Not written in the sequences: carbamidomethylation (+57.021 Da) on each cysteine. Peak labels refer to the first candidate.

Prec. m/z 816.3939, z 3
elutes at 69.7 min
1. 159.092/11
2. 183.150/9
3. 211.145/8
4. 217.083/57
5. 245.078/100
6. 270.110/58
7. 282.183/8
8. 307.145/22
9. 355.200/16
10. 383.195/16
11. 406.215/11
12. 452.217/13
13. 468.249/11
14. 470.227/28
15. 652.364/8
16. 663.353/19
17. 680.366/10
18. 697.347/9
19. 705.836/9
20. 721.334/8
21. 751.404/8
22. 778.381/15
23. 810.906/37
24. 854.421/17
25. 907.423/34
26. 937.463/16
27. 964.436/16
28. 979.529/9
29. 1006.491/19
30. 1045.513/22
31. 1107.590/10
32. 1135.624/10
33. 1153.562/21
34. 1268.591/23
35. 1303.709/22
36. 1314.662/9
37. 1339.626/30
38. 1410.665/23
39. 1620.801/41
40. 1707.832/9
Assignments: 307.145 y2+, 406.215 y3+, 663.353 y5+, 778.381 y6+, 907.423 y7+, 1006.491 y8+, 1153.562 y9+, 1268.591 y10+, 1339.626 y11+, 1410.665 y12+, 705.836 y12++, 1620.801 y14+, 810.906 y14++, 1707.832 y15+, 854.421 y15++, 1045.513 y19++, 697.347 y19+++, 245.078 b2+, 217.083 a2+, 183.150 internal LP-CO, 211.145 internal LP, 270.110 internal PGD, 282.183 internal PLA, 383.195 internal LPGD, 468.249 internal PLAAD, 470.227 internal PGDLS
First choice: DELPGDLSPLAADFVEDKEVCK (secure, 99%)
Formula: C106H167N25O39S; Cleavages seen: 14 of 21; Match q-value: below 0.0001; Source protein: Albumin (ALB, A0A6J2DJK1); Location: 320-341; Protein's organism: Zalophus californianus; Stretches of unproven order: D1-E2, P4-L7, P9-L10, K18-E19, C21-K22

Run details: Biological source: Zalophus californianus. Experimental condition: material: cerebrospinal fluid; setting: stranded animals in rehabilitation, collected post-mortem. Protease used: trypsin. Spectra from Orbitrap Fusion Lumos.